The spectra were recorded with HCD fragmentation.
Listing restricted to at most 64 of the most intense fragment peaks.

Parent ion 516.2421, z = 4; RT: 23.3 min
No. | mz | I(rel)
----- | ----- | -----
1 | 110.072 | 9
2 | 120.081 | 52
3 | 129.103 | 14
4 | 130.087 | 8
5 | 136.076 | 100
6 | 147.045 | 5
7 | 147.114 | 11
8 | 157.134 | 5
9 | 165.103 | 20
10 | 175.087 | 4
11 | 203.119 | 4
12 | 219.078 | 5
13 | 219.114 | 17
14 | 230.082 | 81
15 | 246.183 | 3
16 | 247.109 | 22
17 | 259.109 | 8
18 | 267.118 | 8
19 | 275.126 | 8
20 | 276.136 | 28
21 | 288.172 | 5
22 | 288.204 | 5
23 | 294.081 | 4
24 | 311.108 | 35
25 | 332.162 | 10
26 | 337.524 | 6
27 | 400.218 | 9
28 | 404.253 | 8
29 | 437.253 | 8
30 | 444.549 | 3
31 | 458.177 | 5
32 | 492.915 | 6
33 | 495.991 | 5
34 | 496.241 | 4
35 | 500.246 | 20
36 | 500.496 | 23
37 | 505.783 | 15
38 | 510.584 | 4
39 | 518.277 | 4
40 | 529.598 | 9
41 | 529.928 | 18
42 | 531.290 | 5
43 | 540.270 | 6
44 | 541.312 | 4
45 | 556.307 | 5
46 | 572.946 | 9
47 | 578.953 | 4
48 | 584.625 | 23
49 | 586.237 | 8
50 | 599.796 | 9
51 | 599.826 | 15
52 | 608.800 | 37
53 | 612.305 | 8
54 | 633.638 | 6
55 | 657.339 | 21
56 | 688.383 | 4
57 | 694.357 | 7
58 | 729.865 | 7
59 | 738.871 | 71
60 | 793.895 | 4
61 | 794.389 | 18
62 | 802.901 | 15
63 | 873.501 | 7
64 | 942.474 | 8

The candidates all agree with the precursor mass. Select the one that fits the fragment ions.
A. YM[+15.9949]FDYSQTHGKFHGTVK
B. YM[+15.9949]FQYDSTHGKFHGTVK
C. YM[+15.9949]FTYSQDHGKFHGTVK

Choose B, YM[+15.9949]FQYDSTHGKFHGTVK. The number of matched b and y ions is 15 for A, 21 for B and 14 for C.

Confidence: confident, 99%
Identified fragments: imm(H) at 110.07, imm(F) at 120.08, y1-H2O at 129.10, y1-NH3 at 130.09, imm(Y) at 136.08, y1 at 147.11, y2 at 246.18, b2-CH4SO at 247.11, internal FQ at 276.14, b2 at 311.11, y9(3+) at 337.52, y11(3+) at 400.22, y4 at 404.25, y8(2+) at 437.25, b3 at 458.18, y13(3+) at 492.92, parent-CH4SO(4+) at 500.25, parent-CH4SO(4+) isotope at 500.50, y9(2+) at 505.78, y5 at 541.31, y10(2+) at 556.31, y15(3+) at 584.63, b4 at 586.24, y11(2+) at 599.83, y16(3+) at 633.64, y12(2+) at 657.34, y6 at 688.38, y13-H2O(2+) at 729.87, y13(2+) at 738.87, y14-H2O(2+) at 793.90, y14-NH3(2+) at 794.39, y14(2+) at 802.90, y8 at 873.50